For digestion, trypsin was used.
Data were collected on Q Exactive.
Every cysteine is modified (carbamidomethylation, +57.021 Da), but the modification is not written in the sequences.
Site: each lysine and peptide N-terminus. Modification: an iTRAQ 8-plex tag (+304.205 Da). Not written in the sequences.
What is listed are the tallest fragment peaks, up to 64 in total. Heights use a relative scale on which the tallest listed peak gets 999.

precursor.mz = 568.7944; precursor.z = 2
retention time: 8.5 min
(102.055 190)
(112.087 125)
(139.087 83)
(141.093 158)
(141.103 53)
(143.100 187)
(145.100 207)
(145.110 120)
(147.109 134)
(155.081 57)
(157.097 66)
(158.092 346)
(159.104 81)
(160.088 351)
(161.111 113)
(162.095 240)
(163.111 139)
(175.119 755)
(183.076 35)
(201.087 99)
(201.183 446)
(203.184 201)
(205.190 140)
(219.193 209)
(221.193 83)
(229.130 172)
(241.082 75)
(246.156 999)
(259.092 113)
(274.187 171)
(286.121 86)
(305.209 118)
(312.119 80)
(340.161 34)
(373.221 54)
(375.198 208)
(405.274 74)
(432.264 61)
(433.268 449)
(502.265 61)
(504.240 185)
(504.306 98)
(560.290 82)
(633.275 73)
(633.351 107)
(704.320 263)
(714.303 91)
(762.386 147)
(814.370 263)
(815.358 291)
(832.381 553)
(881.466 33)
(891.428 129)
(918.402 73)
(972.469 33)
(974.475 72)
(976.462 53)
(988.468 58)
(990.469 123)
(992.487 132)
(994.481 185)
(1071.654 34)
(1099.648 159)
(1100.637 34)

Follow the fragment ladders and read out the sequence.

With a charge of 2+, the precursor at m/z 568.7944 amounts to 1135.574 Da as a neutral molecule.

y-ion series, C-terminus onward, starting at 19.018 (water plus a proton):
y1 175.119: +156.101 = R
y2 246.156: +71.037 = A
y3 375.198: +129.042 = E
y4 504.240: +129.042 = E
y5 633.275: +129.035 = E
y6 704.320: +71.045 = A
Intact peptide (MH+) less the final y ion: 432.26 = Q with the terminal +304.21

b series, read from the N-terminus, starting from a proton (1.007):
b1 433.268: +432.261 = Q with the terminal +304.21
b2 504.306: +71.038 = A
b3 633.351: +129.045 = E
b4 762.386: +129.035 = E
b5 891.428: +129.042 = E
The whole peptide (MH+ - H2O) lies 227.14 above the last b ion, matching a gap that may be A + R, or L/I + N, or Q + V (this step gives no order)

Peptide matched to the spectrum: QAEEEAR, computed mass 1135.578 Da.

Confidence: confident
Peak identities: 102.06 -> E immonium, 112.09 -> R-NH3 immonium, 158.09 -> y1-NH3, 175.12 -> y1, 229.13 -> y2-NH3, 246.16 -> y2, 375.20 -> y3, 405.27 -> a1, 433.27 -> b1, 504.24 -> y4, 504.31 -> b2, 633.28 -> y5, 633.35 -> b3, 704.32 -> y6, 762.39 -> b4, 891.43 -> b5